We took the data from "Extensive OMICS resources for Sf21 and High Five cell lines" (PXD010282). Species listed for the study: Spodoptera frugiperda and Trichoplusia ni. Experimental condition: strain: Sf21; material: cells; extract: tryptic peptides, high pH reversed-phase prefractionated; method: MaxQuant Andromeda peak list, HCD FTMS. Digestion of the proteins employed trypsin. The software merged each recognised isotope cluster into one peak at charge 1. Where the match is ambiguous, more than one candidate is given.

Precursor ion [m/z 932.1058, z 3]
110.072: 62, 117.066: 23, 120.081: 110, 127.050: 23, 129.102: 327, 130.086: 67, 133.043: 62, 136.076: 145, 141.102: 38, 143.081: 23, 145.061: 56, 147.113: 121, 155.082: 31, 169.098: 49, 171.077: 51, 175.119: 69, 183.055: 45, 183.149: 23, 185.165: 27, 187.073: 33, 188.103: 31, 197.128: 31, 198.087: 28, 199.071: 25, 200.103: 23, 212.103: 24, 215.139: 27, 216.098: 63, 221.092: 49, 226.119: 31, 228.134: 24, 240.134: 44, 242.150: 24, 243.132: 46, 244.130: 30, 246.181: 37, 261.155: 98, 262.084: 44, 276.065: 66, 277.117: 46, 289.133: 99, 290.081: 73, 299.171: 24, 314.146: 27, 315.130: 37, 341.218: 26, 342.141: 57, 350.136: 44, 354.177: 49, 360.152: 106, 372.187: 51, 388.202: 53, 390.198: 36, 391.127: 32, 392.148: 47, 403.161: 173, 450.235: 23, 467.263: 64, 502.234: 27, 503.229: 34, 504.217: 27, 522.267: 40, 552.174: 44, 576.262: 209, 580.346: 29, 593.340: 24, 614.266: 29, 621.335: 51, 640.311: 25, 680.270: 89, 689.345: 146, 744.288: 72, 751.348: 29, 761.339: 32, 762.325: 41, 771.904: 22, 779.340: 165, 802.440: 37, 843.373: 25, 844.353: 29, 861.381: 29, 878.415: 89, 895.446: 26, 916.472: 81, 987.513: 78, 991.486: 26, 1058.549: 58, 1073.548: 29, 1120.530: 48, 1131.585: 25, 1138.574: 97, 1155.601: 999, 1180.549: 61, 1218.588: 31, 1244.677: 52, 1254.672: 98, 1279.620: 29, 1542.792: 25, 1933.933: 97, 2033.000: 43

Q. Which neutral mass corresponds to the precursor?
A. Neutral mass = 3 × (m/z − 1.00728) = 2793.296 Da.

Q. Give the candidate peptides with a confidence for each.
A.
1. GSNTC(cam)ELVFEDC(cam)KVPAANLLGEENK - firm, 99%

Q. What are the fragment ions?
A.
147.113	y1+
261.155	y2+
390.198	y3+
576.262	y5+
689.345	y6+
916.472	y8+
987.513	y9+
1058.549	y10+
1155.601	y11+
1254.672	y12+
1542.792	y14+
771.904	y14++
1933.933	y17+
2033.000	y18+
1073.548	y19++
145.061	b2+
360.152	b4+
861.381	b8+
129.102	y1-H2O+
130.086	y1-NH3+
244.130	y2-NH3+
372.187	y3-H2O+
1138.574	y11-NH3+
127.050	b2-H2O+
342.141	b4-H2O+
843.373	b8-H2O+
844.353	b8-NH3+
117.066	a2+
141.102	internal PA-CO
143.081	internal AA
169.098	internal PA
187.073	internal GE
188.103	internal NT-CO
197.128	internal VP
198.087	internal NT-H2O
215.139	internal EL-CO
216.098	internal NT
228.134	internal NL
240.134	internal PAA
243.132	internal EL
262.084	internal TC(cam)
276.065	internal DC(cam)
277.117	internal FE
289.133	internal C(cam)K
290.081	internal C(cam)E
299.171	internal ANL
341.218	internal NLL
354.177	internal PAAN
388.202	internal C(cam)KV
391.127	internal TC(cam)E
392.148	internal FED
467.263	internal PAANL
502.234	internal C(cam)ELV
503.229	internal DC(cam)KV
504.217	internal TC(cam)EL
552.174	internal FEDC(cam)
580.346	internal PAANLL
120.081	Imm-F
133.043	Imm-C(cam)